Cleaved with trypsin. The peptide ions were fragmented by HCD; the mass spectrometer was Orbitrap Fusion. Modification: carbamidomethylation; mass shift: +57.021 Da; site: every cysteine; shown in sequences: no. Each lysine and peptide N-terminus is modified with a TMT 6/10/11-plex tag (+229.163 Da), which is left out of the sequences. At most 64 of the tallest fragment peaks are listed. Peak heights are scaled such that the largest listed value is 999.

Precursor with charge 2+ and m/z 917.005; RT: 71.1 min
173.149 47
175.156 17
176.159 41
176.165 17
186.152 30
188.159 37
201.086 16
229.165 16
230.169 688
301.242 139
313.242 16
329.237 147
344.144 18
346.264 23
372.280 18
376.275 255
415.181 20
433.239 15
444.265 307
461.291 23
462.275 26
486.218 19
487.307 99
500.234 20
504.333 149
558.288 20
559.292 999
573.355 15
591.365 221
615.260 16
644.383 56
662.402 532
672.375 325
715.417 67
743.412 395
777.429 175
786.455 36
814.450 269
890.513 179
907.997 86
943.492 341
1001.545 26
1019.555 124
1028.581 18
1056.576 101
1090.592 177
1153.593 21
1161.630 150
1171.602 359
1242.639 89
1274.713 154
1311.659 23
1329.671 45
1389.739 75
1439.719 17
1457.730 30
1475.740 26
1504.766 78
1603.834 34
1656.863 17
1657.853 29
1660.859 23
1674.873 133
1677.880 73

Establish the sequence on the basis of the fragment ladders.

The 2+ precursor at m/z 917.005 corresponds to a neutral mass of 1831.995 Da.

For the y series, read from the C-terminus and start from water plus a proton (19.018):
y1 376.275: +357.257 = K(+229.16)
y2 504.333: +128.058 = Q
y3 591.365: +87.032 = S
y4 662.402: +71.037 = A
y5 777.429: +115.027 = D
y6 890.513: +113.084 = L/I
y7 1019.555: +129.042 = E
y8 1090.592: +71.037 = A
y9 1161.630: +71.038 = A
y10 1274.713: +113.083 = L/I
y11 1389.739: +115.026 = D
y12 1504.766: +115.027 = D
MH+ exceeds the last y ion by 328.24, corresponding to V with the terminal +229.16

b ladder, starting at 1.007 for a proton, read from the N-terminus:
b1 329.237: +328.230 = V with the terminal +229.16
b2 444.265: +115.028 = D
b3 559.292: +115.027 = D
b4 672.375: +113.083 = L/I
b5 743.412: +71.037 = A
b6 814.450: +71.038 = A
b7 943.492: +129.042 = E
b8 1056.576: +113.084 = L/I
b9 1171.602: +115.026 = D
b10 1242.639: +71.037 = A
b11 1329.671: +87.032 = S
b12 1457.730: +128.059 = Q
From: last b ion; to: whole peptide (MH+ - H2O); difference: 357.26 = K(+229.16)

The matched peptide reads VDDLAAELDASQK and has a calculated mass of 1831.993 Da. The steps do not tell L from I, so the letters chosen there are not shown by the ladders.

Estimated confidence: 0.99
What each peak is:
  376.275 y1 +K
  504.333 y2 +Q
  591.365 y3 +S
  662.402 y4 +A
  777.429 y5 +D
  890.513 y6 +L
  1019.555 y7 +E
  1090.592 y8 +A
  1161.630 y9 +A
  1274.713 y10 +L
  1389.739 y11 +D
  1504.766 y12 +D
  329.237 b1 +V
  444.265 b2 +D
  559.292 b3 +D
  672.375 b4 +L
  743.412 b5 +A
  814.450 b6 +A
  943.492 b7 +E
  1056.576 b8 +L
  1171.602 b9 +D
  1242.639 b10 +A
  1329.671 b11 +S
  1457.730 b12 +Q
  487.307 y2-NH3
  573.355 y3-H2O
  1001.545 y7-H2O
  1153.593 b9-H2O
  1311.659 b11-H2O
  1439.719 b12-H2O
  301.242 a1
  644.383 a4
  715.417 a5
  786.455 a6
  1028.581 a8
  907.997 precursor-H2O^2
  201.086 int. AE
  344.144 int. DDL
  415.181 int. DDLA
  230.169 tag ion